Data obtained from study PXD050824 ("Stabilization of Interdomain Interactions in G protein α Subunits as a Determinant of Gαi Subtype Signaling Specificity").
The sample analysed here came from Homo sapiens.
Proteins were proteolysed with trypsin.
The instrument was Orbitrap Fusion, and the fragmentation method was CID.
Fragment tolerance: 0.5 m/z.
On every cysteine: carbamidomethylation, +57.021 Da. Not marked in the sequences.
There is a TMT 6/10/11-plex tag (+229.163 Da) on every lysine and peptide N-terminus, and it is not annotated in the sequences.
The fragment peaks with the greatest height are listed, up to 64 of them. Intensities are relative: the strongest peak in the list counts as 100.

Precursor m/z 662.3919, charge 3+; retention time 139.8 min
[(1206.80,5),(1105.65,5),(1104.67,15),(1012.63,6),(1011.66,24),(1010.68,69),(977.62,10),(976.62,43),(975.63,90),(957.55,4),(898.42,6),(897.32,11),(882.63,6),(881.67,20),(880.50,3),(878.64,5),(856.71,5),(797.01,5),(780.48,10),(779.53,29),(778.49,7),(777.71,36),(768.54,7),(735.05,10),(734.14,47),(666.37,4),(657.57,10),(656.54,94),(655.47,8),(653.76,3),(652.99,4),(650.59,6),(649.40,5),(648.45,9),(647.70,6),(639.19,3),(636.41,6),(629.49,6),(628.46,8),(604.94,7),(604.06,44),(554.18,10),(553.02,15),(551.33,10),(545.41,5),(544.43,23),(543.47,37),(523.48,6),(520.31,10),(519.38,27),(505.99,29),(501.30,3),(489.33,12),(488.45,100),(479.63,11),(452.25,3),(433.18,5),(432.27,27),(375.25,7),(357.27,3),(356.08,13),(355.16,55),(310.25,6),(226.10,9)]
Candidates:
#1 LSIIPQEPVLFSGTVR	99%
Mods: only the fixed ones
Calculated monoisotopic mass: 1984.1560 Da
Mass error: -1.1 ppm
Share of listed intensity explained: 76%
Bonds covered: 11 of 15
Taxon: Homo sapiens
Measured neutral mass: 1984.154 Da
Identified fragments:
488.45 y9++
656.54 b4
975.63 y9
1010.68 b7
734.14 b11++
604.06 b9++
976.62 y9 iso1
543.47 b3
777.71 b12++
505.99 b7++
779.53 y7
519.38 y5
432.27 y4
1011.66 b7 iso1
881.67 b6
1104.67 y10
553.02 y10++
897.32 b15-H2O++
780.48 y7 iso1
657.57 b4 iso1
520.31 y5 iso1
648.45 y6-H2O
628.46 a4
768.54 b12-H2O++
375.25 y3
882.63 b6 iso1
1105.65 y10 iso1
856.71 b14++
878.64 y8
797.01 b13-H2O++
1206.80 b9
433.18 y4 iso1
666.37 y6
501.30 y5-H2O